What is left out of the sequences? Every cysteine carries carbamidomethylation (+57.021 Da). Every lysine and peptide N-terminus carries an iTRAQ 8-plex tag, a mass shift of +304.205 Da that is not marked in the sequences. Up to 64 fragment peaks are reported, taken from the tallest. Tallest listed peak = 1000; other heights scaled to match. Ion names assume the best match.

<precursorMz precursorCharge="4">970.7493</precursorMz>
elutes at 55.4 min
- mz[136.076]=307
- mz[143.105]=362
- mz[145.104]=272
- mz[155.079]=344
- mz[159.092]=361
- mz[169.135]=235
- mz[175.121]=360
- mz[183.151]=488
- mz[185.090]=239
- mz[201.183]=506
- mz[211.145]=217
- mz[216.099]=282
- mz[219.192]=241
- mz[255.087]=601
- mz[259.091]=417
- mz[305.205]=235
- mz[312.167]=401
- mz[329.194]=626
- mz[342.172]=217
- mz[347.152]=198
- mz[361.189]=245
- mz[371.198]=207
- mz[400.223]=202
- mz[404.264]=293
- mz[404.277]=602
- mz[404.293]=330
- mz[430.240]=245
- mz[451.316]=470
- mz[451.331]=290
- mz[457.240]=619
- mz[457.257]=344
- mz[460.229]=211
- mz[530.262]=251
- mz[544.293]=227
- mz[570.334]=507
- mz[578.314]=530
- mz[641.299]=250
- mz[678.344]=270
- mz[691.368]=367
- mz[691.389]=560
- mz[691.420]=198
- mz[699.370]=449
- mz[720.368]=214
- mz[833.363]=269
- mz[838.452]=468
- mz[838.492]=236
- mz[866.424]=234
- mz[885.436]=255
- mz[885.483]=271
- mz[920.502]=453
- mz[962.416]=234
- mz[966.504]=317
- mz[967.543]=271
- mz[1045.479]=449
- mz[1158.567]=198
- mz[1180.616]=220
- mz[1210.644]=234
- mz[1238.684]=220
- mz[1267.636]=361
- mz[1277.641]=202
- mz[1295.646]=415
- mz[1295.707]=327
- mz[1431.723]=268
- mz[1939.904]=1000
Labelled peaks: Imm-Y 136.08 | Imm-W 159.09 | y1 175.12 | y3-NH3 312.17 | y3 329.19 | y4 400.22 | y5 457.26 | y6 570.33 | b3 578.31 | b4 691.39 | y7 699.37 | b5 838.45 | y8 885.44 | b6 966.50 | y11 1210.64 | y12 1267.64 | b10-H2O 1277.64 | b10 1295.65
Rank 1: SEGLFQSQGGPIIMSQIENEYGPVEWEIGAPGR
Estimated probability: 90%
Formula: C165[13C]7H263N44[15N]O55S; Monoisotopic mass: 3878.9092 Da; Precursor error: +15.2 ppm; Cleavages seen: 14 of 32; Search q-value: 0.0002; Observed mass: 3878.968 Da; Residues whose order the peaks leave open: S1-G3, S7-G10, P11-Y21, P23-E25, P31-G32

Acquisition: In terms of species, the sample is from Arachis hypogaea. Conditions of this sample: run type: fraction series; material: shell; extract: high-pH reversed-phase peptide fraction; itraq channels: mixed treatment conditions. The proteins had been digested by trypsin. Acquisition was done on TripleTOF 5600.